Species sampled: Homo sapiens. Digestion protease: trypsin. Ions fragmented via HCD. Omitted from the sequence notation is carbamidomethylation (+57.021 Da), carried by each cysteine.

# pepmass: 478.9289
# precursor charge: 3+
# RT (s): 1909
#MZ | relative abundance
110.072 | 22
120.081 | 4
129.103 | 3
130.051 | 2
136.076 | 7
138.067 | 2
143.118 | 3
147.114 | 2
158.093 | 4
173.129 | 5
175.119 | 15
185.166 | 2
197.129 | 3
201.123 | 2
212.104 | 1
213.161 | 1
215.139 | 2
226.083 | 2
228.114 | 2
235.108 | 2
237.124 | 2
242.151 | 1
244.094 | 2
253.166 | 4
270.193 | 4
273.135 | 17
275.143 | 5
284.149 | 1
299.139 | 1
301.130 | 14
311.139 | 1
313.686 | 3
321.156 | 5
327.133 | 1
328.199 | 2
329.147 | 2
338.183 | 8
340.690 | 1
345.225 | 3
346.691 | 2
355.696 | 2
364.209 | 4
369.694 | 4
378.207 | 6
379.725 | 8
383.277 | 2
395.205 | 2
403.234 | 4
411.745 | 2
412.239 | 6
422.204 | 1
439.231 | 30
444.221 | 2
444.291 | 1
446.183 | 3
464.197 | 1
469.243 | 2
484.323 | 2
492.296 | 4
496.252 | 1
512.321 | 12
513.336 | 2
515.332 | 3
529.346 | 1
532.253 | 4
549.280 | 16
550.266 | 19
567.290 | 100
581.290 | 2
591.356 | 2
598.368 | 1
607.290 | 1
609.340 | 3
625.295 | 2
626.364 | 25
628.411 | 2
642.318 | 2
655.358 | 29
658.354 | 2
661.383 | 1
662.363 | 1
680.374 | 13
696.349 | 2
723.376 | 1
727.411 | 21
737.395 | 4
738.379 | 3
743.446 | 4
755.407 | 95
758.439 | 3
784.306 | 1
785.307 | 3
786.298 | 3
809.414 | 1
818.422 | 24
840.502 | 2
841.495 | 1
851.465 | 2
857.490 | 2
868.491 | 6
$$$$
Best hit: [Acetyl]-THKASILHCLGR
Confidence in the match: moderate, 65%
Precursor neutral mass: 1433.765 Da
Assignments:
175.119: y1
345.225: y3
642.318: y5
755.407: y6
378.207: y6(2+)
868.491: y7
567.290: b5
284.149: b5(2+)
680.374: b6
340.690: b6(2+)
158.093: y1-17
328.199: y3-17
625.295: y5-17
738.379: y6-17
369.694: y6-17(2+)
851.465: y7-17
549.280: b5-18
550.266: b5-17
275.143: b5-18(2+)
662.363: b6-18
173.129: int SI-28
201.123: int SI
110.072: imm(H)